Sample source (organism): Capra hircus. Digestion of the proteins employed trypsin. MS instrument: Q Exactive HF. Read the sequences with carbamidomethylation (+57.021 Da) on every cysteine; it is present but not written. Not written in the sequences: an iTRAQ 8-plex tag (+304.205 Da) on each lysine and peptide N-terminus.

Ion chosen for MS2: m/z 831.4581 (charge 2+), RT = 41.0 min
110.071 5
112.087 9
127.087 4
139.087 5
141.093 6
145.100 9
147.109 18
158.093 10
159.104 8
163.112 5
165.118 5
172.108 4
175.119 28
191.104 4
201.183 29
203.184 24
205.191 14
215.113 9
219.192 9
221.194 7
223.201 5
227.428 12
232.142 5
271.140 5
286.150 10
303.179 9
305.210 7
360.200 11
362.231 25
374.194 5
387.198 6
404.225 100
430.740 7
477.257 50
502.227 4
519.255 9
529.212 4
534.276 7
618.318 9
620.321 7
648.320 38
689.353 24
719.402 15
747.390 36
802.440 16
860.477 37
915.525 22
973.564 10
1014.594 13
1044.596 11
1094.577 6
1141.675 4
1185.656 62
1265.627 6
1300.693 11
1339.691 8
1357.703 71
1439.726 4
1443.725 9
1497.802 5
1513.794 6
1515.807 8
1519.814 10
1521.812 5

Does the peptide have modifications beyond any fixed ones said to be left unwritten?
No modifications to list.

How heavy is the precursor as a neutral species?
Neutral mass = 2 × (m/z − 1.00728) = 1660.902 Da.

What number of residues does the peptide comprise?
14 residues long.

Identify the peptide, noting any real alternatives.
{"GDGNVLIAVDTAGR": "almost certain, 99%"}

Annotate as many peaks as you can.
112.087  immonium R-NH3
158.093  y1-NH3
175.119  y1
215.113  y2-NH3
232.142  y2
271.140  internal GNV
286.150  y3-NH3
303.179  y3
305.210  tag ion
362.231  b1
387.198  y4-NH3
404.225  y4
477.257  b2
502.227  y5-NH3
519.255  y5
534.276  b3
618.318  y6
648.320  b4
689.353  y7
719.402  a5
747.390  b5
802.440  y8
860.477  b6
915.525  y9
973.564  b7
1014.594  y10
1044.596  b8
1185.656  y12
1300.693  y13

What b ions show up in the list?
b1, b2, b3, b4, b5, b6, b7 and b8.

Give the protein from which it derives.
Cleavage and polyadenylation specificity factor subunit 2 (CPSF2, A0A452FVM2), residues 229 to 242 (not unique: other genes encoding it, 2).

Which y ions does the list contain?
y1, y2, y3, y4, y5, y6, y7, y8, y9, y10, y12 and y13.

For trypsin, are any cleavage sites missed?
Missed cleavages: none.